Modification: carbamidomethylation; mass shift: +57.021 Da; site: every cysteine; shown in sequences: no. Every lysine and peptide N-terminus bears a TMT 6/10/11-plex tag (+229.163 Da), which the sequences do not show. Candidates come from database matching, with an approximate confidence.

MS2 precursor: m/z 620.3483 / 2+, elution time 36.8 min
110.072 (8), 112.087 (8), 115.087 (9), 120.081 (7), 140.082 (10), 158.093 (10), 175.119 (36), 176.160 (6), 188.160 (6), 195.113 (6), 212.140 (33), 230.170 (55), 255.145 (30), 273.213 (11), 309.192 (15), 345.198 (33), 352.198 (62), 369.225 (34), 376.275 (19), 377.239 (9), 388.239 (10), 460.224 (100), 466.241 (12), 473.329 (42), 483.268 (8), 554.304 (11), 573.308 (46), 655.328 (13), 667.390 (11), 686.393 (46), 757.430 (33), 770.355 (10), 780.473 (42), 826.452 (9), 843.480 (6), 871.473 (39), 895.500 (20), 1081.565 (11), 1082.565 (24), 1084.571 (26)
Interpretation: DDILANPPR [0.99]
Modifications: only the fixed ones
Theoretical neutral mass: 1238.6822 Da
Mass error: -0.1 ppm
Bond coverage: 7 of 8
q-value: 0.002
From protein: Collagen alpha-1(XVIII) chain (Col18a1, P39061)
Protein positions: 1552-1560
Protein's organism: Mus musculus
Measured neutral mass: 1238.682 Da
Peak annotations: 175.12 is y1; 369.23 is y3; 483.27 is y4; 554.30 is y5; 667.39 is y6; 780.47 is y7; 895.50 is y8; 345.20 is b1; 460.22 is b2; 573.31 is b3; 686.39 is b4; 757.43 is b5; 871.47 is b6; 158.09 is y1-17; 255.15 is y2-17; 352.20 is y3-17; 466.24 is y4-17; 843.48 is a6; 195.11 is PP internal; 112.09 is imm R-17; 230.17 is cleaved tag

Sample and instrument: Source organism: Mus musculus. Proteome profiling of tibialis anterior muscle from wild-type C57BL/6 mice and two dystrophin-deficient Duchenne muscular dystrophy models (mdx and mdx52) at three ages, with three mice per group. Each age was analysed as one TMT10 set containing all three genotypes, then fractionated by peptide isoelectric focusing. Sample details: strain: C57BL/6 background; material: tibialis anterior muscle; health: mixed: healthy and Duchenne muscular dystrophy models; multiplexed genotypes: wild type, mdx, mdx52 (3 mice each); fraction: IEF fraction 18. The sample was digested using trypsin. The measurements used Q Exactive as the mass spectrometer and HCD for fragmentation.